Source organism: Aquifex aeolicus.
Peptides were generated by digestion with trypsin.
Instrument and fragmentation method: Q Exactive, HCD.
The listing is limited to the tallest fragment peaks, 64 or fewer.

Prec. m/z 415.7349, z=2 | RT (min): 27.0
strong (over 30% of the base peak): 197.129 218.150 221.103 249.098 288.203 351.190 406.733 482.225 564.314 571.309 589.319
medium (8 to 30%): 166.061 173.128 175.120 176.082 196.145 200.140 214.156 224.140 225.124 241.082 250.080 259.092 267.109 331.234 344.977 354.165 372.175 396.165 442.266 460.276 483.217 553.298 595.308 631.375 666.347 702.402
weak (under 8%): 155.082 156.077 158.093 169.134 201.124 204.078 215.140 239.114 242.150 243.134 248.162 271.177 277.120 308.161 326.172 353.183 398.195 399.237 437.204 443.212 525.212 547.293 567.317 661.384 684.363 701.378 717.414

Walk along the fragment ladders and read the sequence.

For precursor m/z 415.7349 and charge 2+: neutral mass 829.455 Da.

y series, C-terminal residue first, counted from water plus a proton (19.018):
y2 218.150: +199.132 = a gap consistent with A + K
y3 331.234: +113.084 = L/I
y4 460.276: +129.042 = E
y5 589.319: +129.043 = E
y6 702.402: +113.083 = L/I
Intact peptide (MH+) less the final y ion: 128.06 = Q

b ladder, read from the N-terminal end, beginning with a proton (1.007):
b2 242.150: +241.143 = a gap consistent with L/I + Q
b? 684.363: +442.213 = residues not identified by this step
Gap between the last b ion and the whole peptide (MH+, less water): 128.09 = K

From b 684.363, y 218.150 and the neutral mass: 71.04 = A

The matching sequence is QLEEIAK, which has a calculated mass of 829.455 Da. The ladders do not distinguish L from I.

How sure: high, 99%
Peak labels: 200.140 y2-H2O, 201.124 y2-NH3, 214.156 a2, 215.140 int(LE-CO), 218.150 y2, 224.140 b2-H2O, 225.124 b2-NH3, 241.082 int(EE-H2O), 242.150 b2, 243.134 int(LE), 259.092 int(EE), 331.234 y3, 353.183 b3-H2O, 354.165 b3-NH3, 372.175 int(LEE), 406.733 prec-H2O^2, 442.266 y4-H2O, 443.212 int(EEIA), 460.276 y4, 482.225 b4-H2O, 571.309 y5-H2O, 589.319 y5, 595.308 b5-H2O, 666.347 b6-H2O, 684.363 b6, 702.402 y6